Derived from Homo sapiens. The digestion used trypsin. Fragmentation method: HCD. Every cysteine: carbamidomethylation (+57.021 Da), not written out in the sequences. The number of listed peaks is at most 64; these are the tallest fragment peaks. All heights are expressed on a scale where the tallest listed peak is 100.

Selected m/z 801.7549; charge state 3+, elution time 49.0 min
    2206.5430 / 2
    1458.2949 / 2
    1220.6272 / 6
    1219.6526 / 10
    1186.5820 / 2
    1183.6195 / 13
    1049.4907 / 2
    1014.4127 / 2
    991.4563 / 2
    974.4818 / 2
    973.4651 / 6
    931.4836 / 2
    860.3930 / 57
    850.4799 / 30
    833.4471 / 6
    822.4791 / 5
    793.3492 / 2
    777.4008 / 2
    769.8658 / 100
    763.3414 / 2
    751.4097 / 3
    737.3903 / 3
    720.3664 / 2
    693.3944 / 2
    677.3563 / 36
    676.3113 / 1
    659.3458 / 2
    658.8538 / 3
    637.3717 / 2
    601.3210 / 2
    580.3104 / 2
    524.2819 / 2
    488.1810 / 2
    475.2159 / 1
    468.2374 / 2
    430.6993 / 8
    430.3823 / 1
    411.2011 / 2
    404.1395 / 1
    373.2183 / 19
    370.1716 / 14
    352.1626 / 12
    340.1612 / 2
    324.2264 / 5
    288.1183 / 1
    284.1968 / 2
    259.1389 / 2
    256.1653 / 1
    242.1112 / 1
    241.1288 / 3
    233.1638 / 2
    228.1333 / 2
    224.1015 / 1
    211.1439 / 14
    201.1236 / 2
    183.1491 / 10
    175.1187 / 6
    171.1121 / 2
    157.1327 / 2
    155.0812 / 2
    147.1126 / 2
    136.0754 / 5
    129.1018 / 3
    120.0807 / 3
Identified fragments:
- y1 +R, 175.1187
- y3 +PT, 373.2183
- y6 +GMD, 676.3113
- y7 +S, 763.3414
- y8 +P, 860.3930
- y8²⁺, 430.6993
- y9 +L, 973.4651
- y11 +PL, 1183.6195
- b2 +IP, 211.1439
- b5 +NQA, 524.2819
- b6 +L, 637.3717
- b8 +GG, 751.4097
- b9 +V, 850.4799
- b13, 1219.6526
- y2-NH3, 259.1389
- y19-NH3²⁺, 931.4836
- b7-NH3, 677.3563
- b9-NH3, 833.4471
- a2, 183.1491
- a9, 822.4791
- int. PG, 155.0812
- int. LG, 171.1121
- int. PGS-H2O, 224.1015
- int. LGG, 228.1333
- int. PGS, 242.1112
- int. PLL, 324.2264
- int. PNQ, 340.1612
- int. PGSQ, 370.1716
- int. PNQA, 411.2011
- int. PSGMD, 488.1810
- int. PGSQPL, 580.3104
Suggested sequence: IPNQALGGVPGSQPLLPSGMDPTR via the M+1 peak
Probability: 90%
Chemical formula: C104H172N30O33S
Share of listed intensity explained: 59%
From protein: Single-stranded DNA-binding protein 2 (SSBP2, P81877)
Position in protein: 141-164
Neutral mass: 2402.243 Da (M+1 peak)
Residues the ladder does not order: I1-P2, N3-A5, P10-Q13, P14-L15, G19-D21, P22-T23